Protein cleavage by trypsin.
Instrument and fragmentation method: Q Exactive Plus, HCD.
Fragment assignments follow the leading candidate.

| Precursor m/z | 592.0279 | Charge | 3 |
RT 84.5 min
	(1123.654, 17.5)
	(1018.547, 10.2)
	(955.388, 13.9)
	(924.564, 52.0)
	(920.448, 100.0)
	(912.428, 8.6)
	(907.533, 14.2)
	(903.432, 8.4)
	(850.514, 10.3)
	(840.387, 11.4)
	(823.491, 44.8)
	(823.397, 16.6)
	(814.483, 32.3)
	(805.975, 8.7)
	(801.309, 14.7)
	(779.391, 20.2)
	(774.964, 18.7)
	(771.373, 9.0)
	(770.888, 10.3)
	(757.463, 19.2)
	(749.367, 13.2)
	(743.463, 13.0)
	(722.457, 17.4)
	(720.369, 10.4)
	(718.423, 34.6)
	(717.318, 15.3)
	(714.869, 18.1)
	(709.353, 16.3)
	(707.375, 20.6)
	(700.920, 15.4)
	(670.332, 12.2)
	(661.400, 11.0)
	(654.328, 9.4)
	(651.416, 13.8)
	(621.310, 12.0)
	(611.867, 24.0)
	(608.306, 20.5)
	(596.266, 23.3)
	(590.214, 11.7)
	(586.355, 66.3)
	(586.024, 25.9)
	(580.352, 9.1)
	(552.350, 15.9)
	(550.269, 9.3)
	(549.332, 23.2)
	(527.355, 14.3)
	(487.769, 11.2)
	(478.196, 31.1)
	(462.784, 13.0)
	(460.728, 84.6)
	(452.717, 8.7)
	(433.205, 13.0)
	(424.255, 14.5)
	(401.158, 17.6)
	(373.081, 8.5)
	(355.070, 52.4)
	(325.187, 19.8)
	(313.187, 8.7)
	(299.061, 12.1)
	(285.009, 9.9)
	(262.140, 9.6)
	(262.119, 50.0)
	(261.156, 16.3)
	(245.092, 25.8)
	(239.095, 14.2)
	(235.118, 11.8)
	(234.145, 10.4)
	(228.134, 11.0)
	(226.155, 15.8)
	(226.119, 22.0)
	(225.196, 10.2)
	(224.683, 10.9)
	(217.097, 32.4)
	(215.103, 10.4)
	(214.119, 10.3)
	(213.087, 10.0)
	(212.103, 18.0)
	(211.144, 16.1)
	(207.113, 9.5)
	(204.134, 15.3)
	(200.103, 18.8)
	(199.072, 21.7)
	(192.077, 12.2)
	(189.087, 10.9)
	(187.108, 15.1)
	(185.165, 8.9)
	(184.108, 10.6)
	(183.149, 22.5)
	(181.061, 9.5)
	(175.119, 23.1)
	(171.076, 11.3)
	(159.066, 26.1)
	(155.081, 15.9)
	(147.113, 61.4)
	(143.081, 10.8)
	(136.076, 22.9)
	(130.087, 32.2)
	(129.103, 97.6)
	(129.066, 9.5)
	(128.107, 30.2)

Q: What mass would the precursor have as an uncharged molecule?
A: 1773.062 Da, which is the difference m/z − 1.00728 multiplied by 3.

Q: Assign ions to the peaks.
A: y1 (147.11), y2 (261.16), y8 (924.56), y8^2 (462.78), y10 (1123.65), y11^2 (611.87), y12^2 (661.40), y13^2 (718.42), y14^2 (774.96), y15^2 (823.49), y15^3 (549.33), b2 (226.16), b5 (552.35), b6 (651.42), b7 (722.46), b8 (850.51), b13^2 (700.92), b14^2 (757.46), b15^2 (814.48), y1-H2O (129.10), y1-NH3 (130.09), y8-NH3 (907.53), b15-NH3^2 (805.98), parent-H2O^3 (586.02), parent-NH3^3 (586.36), int. NVV (313.19), int. PIN (325.19), int. PINV (424.26)

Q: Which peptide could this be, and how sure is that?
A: KPINVVAQPVRPTINK (99%)